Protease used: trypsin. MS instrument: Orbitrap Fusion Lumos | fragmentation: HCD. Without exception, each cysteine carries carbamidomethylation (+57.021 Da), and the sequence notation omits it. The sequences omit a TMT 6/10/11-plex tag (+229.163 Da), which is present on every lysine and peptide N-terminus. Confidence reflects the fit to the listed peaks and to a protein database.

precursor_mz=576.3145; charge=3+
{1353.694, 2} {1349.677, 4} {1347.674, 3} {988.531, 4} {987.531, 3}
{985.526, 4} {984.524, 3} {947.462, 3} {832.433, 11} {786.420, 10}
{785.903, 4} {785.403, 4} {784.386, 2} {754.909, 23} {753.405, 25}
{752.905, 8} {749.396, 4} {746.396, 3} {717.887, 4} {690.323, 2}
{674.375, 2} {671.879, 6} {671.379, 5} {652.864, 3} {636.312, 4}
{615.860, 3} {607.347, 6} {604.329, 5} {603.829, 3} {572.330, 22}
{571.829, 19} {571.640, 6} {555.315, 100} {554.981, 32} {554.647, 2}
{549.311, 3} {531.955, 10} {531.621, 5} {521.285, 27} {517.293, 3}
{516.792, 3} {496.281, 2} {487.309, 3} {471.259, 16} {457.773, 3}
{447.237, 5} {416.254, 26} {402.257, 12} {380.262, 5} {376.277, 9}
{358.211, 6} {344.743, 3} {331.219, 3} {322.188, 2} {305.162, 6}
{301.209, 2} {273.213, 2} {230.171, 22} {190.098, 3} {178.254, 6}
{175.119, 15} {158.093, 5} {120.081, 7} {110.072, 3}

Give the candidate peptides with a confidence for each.
EKDM(+15.99)LDAQFR
Est. probability: 99%
Could also be: none

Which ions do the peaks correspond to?
parent-CH4SO+++ at 554.98 | y4 at 521.29 | b3++ at 416.25 | whole tag at 230.17 | y1 at 175.12 | y7-CH4SO at 832.43 | immonium F at 120.08 | y2-NH3 at 305.16 | y1-NH3 at 158.09 | b6++ M+1 at 604.33 | y5 at 636.31 | y6 at 749.40 | b6++ at 603.83 | y8-CH4SO at 947.46 | a1 at 331.22 | y2 at 322.19

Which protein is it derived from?
Signal transduction histidine kinase regulating citrate/malate metabolism (Dhaf_2424, B8FU38), residues 216 to 225.

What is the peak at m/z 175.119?
That peak, m/z 175.119, is y1: the last residue (R), charge 1+.

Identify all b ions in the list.
b3 and b6.